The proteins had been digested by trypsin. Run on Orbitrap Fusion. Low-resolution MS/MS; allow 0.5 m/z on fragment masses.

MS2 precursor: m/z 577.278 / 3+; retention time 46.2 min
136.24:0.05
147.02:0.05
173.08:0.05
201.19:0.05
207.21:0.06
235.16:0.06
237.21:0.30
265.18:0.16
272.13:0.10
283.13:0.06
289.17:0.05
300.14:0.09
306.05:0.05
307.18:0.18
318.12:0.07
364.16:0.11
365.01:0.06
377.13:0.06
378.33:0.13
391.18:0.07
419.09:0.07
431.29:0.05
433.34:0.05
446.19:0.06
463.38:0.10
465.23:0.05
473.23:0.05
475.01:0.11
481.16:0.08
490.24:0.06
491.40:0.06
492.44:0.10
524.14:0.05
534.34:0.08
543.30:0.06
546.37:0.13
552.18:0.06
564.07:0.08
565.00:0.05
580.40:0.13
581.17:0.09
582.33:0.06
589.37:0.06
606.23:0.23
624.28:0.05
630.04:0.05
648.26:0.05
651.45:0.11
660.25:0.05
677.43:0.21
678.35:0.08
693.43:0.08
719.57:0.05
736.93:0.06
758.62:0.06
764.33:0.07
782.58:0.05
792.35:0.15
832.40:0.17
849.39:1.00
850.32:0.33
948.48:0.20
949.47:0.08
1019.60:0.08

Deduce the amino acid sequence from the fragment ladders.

Converting the precursor at m/z 577.278 (3+) to neutral mass gives 1728.812 Da.

y ladder, read from the C-terminal end, beginning with water plus a proton (19.018):
y1 147.02: +128.00 = K/Q
y2 307.18: +160.16 = C(+57.02)
y3 378.33: +71.15 = A
y4 492.44: +114.11 = N
y5 606.23: +113.79 = N
y6 677.43: +71.20 = A
y7 792.35: +114.92 = D
y8 849.39: +57.04 = G
y9 948.48: +99.09 = V
y10 1019.60: +71.12 = A
Spacing between the final y ion and MH+: 710.22 = a gap, left open

b ladder, starting at 1.007 for a proton, read from the N-terminus:
b2 265.18: +264.17 = possibly T + Y (order not shown)
b3 364.16: +98.98 = V
b(n) 782.58: +418.42 = a gap, left open

From b 364.16, y 1019.60 and the neutral mass: 347.07 = a gap, left open

From these steps alone: <264.17>V<347.07>AVGDANNAC[Carbamidomethyl](K/Q).

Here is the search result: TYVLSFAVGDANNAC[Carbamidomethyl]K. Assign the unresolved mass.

TY accounts for the 264.17 gap (calc. 264.111).
LSF accounts for the 347.07 gap (calc. 347.185).
Peptide mass: 1728.814 Da (calculated).

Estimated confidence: confident
Peak labels:
m/z 147.02: y1
m/z 307.18: y2
m/z 378.33: y3
m/z 492.44: y4
m/z 606.23: y5
m/z 677.43: y6
m/z 792.35: y7
m/z 849.39: y8
m/z 948.48: y9
m/z 475.01: y9 2+
m/z 1019.60: y10
m/z 265.18: b2
m/z 364.16: b3
m/z 782.58: b7
m/z 289.17: y2-H2O
m/z 832.40: y8-NH3
m/z 546.37: b5-H2O
m/z 693.43: b6-H2O
m/z 237.21: a2
m/z 136.24: Imm-Y
m/z 678.35: y6 iso1
m/z 850.32: y8 iso1
m/z 949.47: y9 iso1